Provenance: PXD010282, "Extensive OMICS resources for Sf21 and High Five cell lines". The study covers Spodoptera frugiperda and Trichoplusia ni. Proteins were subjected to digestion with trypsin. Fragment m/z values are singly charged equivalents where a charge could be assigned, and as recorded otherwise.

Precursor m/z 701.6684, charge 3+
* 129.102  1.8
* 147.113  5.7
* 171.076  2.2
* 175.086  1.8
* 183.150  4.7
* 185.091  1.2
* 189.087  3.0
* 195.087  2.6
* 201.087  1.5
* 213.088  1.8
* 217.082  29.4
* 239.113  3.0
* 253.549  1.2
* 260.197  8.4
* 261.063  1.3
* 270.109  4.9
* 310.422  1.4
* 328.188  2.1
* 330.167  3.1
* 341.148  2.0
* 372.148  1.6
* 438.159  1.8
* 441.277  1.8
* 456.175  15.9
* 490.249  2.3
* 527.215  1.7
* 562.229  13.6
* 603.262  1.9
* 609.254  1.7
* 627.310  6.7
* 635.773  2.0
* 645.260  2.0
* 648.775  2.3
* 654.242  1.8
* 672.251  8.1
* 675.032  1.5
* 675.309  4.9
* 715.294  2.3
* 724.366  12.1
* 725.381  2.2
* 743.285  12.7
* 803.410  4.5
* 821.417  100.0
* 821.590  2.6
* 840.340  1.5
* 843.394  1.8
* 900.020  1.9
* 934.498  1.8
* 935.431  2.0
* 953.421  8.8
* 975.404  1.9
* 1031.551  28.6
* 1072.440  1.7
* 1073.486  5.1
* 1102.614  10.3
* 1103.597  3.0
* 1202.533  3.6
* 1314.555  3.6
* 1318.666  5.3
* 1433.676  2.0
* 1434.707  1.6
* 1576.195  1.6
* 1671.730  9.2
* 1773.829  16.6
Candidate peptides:
- TDIPDGADSEAPLPPHDDIK (very strong)
Chemical formula: C90H139N23O35
Mass error: +1.4 ppm
Bond coverage: 12 of 19
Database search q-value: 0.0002
Species: Trichoplusia ni
Measured neutral mass: 2101.983 Da
Annotated peaks:
* 129.102  1.8 (y1-H2O)
* 147.113  5.7 (y1)
* 171.076  2.2 (n/a)
* 175.086  1.8 (n/a)
* 183.150  4.7 (n/a)
* 185.091  1.2 (PD-CO internal)
* 189.087  3.0 (a2)
* 195.087  2.6 (n/a)
* 201.087  1.5 (EA internal)
* 213.088  1.8 (PD internal)
* 217.082  29.4 (b2)
* 239.113  3.0 (n/a)
* 253.549  1.2 (n/a)
* 260.197  8.4 (y2)
* 261.063  1.3 (n/a)
* 270.109  4.9 (PDG internal)
* 310.422  1.4 (n/a)
* 328.188  2.1 (n/a)
* 330.167  3.1 (b3)
* 341.148  2.0 (PDGA internal)
* 372.148  1.6 (n/a)
* 438.159  1.8 (n/a)
* 441.277  1.8 (n/a)
* 456.175  15.9 (PDGAD internal)
* 490.249  2.3 (y4)
* 527.215  1.7 (n/a)
* 562.229  13.6 (PPHDD internal)
* 603.262  1.9 (n/a)
* 609.254  1.7 (n/a)
* 627.310  6.7 (y5)
* 635.773  2.0 (n/a)
* 645.260  2.0 (n/a)
* 648.775  2.3 (n/a)
* 654.242  1.8 (n/a)
* 672.251  8.1 (n/a)
* 675.032  1.5 (n/a)
* 675.309  4.9 (PPHDDI internal)
* 715.294  2.3 (n/a)
* 724.366  12.1 (y6)
* 725.381  2.2 (n/a)
* 743.285  12.7 (n/a)
* 803.410  4.5 (y7-H2O)
* 821.417  100.0 (y7)
* 821.590  2.6 (n/a)
* 840.340  1.5 (n/a)
* 843.394  1.8 (n/a)
* 900.020  1.9 (n/a)
* 934.498  1.8 (y8)
* 935.431  2.0 (n/a)
* 953.421  8.8 (n/a)
* 975.404  1.9 (n/a)
* 1031.551  28.6 (y9)
* 1072.440  1.7 (b11)
* 1073.486  5.1 (n/a)
* 1102.614  10.3 (n/a)
* 1103.597  3.0 (n/a)
* 1202.533  3.6 (n/a)
* 1314.555  3.6 (n/a)
* 1318.666  5.3 (y12)
* 1433.676  2.0 (y13)
* 1434.707  1.6 (n/a)
* 1576.195  1.6 (n/a)
* 1671.730  9.2 (n/a)
* 1773.829  16.6 (y17)